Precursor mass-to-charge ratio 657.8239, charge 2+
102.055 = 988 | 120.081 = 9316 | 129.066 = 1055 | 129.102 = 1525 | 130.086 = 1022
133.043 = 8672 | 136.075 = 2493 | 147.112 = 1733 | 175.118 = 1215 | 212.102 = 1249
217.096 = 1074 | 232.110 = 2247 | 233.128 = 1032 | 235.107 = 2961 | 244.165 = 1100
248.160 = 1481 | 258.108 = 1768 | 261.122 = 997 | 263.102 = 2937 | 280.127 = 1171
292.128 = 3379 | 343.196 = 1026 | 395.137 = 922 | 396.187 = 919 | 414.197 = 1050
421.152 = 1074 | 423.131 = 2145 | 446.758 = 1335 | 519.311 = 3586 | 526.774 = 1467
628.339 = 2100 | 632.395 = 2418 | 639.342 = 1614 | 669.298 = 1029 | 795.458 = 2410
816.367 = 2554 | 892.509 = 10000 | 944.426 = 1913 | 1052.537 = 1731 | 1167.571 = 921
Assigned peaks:
892.509	y8
120.081	F immonium
133.043	C(cam) immonium
519.311	y5
235.107	a2
263.102	b2
136.075	Y immonium
632.395	y6
795.458	y7
423.131	b3
147.112	y1
1052.537	y9
129.102	y1-H2O
248.160	y2
526.774	y9^2+
446.758	y8^2+
421.152	C(cam)PY internal
233.128	PY-CO internal
130.086	y1-NH3
261.122	PY internal
395.137	a3
1167.571	y10
Candidate sequences:
1) FDC(cam)PYLGTLTK (0.99)
Modified residues: carbamidomethylation on C3; Molecular formula: C60H91N13O18S; Calculated mass: 1313.6326 Da; Error: +0.5 ppm; Explained intensity: 69%; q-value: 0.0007

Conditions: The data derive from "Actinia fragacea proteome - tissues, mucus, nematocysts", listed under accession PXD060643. The sample was sourced from Actinia fragacea. Sample conditions: extract: SDT buffer protein extract, trypsin digest. Digested with trypsin. The spectra come from Q Exactive HF, and fragmentation was by HCD.